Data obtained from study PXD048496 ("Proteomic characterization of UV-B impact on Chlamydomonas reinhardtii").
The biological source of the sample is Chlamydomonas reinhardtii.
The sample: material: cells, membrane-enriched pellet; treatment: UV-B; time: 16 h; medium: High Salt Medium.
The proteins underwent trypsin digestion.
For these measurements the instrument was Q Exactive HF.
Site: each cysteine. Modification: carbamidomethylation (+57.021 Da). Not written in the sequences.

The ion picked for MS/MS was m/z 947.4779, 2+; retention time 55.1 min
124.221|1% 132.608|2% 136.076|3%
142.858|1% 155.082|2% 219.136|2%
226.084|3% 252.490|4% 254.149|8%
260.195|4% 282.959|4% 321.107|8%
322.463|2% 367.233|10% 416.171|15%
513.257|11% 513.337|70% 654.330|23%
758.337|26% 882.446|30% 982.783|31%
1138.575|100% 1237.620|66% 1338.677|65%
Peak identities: y5+ at 654.330 | y7+ at 882.446 | y9+ at 1138.575 | y10+ at 1237.620 | y11+ at 1338.677
Assignment: EAQNLTVQQVEFFNAR (confidence 0.90)
Modified residues: none | Bond coverage: 5 of 15 | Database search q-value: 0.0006 | Measured neutral mass: 1892.941 Da